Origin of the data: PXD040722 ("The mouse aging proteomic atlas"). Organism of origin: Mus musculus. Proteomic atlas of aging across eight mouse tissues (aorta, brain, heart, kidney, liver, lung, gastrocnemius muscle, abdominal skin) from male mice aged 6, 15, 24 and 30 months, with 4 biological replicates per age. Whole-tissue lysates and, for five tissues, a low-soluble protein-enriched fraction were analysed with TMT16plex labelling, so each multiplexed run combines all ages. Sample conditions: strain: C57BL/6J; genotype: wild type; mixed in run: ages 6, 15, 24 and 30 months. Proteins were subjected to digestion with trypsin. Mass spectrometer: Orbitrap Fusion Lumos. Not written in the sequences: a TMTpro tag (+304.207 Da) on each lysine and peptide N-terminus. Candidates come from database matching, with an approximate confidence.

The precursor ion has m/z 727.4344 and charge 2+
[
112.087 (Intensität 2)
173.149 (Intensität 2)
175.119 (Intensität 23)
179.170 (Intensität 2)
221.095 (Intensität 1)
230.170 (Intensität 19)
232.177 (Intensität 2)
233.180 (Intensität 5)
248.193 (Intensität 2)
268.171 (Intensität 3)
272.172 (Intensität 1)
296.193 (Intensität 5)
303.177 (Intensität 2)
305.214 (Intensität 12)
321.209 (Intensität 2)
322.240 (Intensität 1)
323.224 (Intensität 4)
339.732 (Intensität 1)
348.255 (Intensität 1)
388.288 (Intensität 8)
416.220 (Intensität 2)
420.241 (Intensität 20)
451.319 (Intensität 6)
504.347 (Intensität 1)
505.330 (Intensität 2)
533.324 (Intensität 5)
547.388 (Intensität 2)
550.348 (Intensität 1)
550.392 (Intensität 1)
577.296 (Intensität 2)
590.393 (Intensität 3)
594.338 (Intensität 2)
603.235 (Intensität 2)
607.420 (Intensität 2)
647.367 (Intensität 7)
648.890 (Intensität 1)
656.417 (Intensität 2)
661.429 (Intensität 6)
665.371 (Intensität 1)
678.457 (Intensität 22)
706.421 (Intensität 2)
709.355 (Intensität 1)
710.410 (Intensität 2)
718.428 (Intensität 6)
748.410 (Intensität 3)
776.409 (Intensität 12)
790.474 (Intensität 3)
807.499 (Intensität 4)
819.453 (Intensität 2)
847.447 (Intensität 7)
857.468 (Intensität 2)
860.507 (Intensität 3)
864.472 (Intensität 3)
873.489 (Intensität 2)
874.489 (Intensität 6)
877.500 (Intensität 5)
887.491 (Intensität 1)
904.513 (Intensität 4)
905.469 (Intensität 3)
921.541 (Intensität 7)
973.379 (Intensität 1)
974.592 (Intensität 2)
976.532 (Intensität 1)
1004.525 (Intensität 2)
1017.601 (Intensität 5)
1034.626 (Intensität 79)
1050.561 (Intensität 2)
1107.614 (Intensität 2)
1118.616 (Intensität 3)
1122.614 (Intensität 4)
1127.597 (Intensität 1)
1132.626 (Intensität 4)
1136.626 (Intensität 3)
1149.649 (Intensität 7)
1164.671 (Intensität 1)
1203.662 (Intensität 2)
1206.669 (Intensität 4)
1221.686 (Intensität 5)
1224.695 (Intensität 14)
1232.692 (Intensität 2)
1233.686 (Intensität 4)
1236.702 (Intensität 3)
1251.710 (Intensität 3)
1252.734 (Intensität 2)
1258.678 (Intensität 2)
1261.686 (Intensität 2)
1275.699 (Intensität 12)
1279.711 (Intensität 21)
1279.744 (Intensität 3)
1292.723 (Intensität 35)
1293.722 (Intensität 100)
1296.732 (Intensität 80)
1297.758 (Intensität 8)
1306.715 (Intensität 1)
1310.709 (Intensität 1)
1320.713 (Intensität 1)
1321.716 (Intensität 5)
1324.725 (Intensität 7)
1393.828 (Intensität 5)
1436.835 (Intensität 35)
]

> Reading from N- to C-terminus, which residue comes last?
Arginine (R)

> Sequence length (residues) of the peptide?
Peptide length = 7 residues.

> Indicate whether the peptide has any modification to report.
No modification to report.

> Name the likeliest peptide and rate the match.
DLNEAKR, 99%

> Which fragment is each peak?
1034.626,y6
175.119,y1
678.457,y3
420.241,b1
305.214,tag ion
776.409,b4
847.447,b5
647.367,b3
921.541,y5
718.428,prec-H2O^2
661.429,y3-NH3
1017.601,y6-NH3
533.324,b2
807.499,y4
904.513,y5-NH3
748.410,a4
590.393,y2-NH3
1279.744,b6
790.474,y4-NH3
607.420,y2
112.087,imm. R-NH3
505.330,a2
819.453,a5

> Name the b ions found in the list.
b1, b2, b3, b4, b5 and b6.

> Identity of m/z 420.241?
m/z 420.241 is assigned as b1, that is, the first residue (D), charge 1+.